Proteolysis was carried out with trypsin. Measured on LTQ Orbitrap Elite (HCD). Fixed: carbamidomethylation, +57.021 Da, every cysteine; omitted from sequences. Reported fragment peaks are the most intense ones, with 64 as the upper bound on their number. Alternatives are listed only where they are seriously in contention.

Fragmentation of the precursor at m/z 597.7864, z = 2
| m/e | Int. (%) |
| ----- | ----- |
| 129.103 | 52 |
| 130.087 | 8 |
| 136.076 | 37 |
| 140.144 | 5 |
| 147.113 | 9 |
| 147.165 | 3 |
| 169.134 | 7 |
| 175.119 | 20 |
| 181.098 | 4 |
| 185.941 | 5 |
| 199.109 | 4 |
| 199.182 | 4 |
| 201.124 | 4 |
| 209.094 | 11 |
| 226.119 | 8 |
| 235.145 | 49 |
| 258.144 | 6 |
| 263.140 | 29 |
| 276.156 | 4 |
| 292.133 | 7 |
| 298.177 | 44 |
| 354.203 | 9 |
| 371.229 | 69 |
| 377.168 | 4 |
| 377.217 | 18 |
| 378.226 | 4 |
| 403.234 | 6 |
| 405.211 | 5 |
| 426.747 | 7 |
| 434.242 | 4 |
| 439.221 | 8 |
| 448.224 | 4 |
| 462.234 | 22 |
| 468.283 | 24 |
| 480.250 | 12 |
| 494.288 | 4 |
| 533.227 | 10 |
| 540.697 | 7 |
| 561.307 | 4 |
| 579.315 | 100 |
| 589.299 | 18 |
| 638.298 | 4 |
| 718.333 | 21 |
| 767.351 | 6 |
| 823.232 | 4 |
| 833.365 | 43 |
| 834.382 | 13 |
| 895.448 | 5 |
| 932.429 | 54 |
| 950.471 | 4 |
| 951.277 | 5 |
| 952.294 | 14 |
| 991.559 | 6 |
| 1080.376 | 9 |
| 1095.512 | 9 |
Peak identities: immonium Y 136.076; y1 175.119; a2 235.145; b2 263.140; y3 403.234; y5 589.299; y6 718.333; y7 833.365; y8 932.429; y9 1095.512
Likeliest peptide: VYVDEGEIDR (confidence 99%)
Explained intensity: 33% | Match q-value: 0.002